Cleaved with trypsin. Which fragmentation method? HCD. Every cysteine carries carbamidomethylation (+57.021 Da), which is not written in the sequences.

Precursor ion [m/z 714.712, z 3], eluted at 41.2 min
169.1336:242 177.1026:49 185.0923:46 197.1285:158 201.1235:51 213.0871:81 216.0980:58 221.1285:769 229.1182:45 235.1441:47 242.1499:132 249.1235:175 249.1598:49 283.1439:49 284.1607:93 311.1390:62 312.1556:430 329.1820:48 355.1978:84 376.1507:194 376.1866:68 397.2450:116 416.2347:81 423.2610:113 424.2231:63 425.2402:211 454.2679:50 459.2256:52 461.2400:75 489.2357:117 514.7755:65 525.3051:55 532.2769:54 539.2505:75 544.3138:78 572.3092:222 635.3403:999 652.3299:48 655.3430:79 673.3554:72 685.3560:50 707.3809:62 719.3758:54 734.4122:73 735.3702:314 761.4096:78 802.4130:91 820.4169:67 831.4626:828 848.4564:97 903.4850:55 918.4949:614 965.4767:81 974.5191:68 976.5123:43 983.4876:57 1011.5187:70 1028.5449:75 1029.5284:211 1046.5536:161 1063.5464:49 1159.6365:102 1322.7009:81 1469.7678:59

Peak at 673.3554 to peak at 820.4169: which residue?
Gap: 147.0615 | Match: phenylalanine (F) | Residue mass: 147.0684

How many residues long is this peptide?
Length: 18 residues.

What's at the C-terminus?
That is lysine (K).

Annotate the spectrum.
169.1336 internal-PV-CO | 185.0923 internal-SP | 197.1285 internal-PV | 201.1235 internal-DI-CO | 213.0871 internal-PD | 216.0980 internal-QS | 221.1285 a2+ | 229.1182 internal-DI | 242.1499 internal-LQ | 249.1235 b2+ | 283.1439 internal-FY-CO | 284.1607 internal-SPV | 311.1390 internal-FY | 312.1556 internal-PVD | 329.1820 internal-LQS | 376.1507 internal-PDY | 376.1866 internal-DIF | 416.2347 y7++ | 423.2610 y3+ | 424.2231 internal-IFY | 425.2402 internal-PVDI | 459.2256 internal-FPVD | 489.2357 internal-PDYI | 514.7755 y9-H2O++ | 539.2505 internal-DIFY | 572.3092 internal-PVDIF | 635.3403 y5+ | 655.3430 b6-H2O+ | 673.3554 b6+ | 685.3560 internal-PVPDYI | 734.4122 y6+ | 735.3702 internal-PVDIFY | 802.4130 b7-H2O+ | 820.4169 b7+ | 831.4626 y7+ | 918.4949 y8+ | 965.4767 b8-H2O+ | 983.4876 b8+ | 1028.5449 y9-H2O+ | 1029.5284 y9-NH3+ | 1046.5536 y9+ | 1159.6365 y10+ | 1322.7009 y11+ | 1469.7678 y12+

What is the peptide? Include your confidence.
TFPVDIFYLQSPVPDYIK
Probability correct: 0.99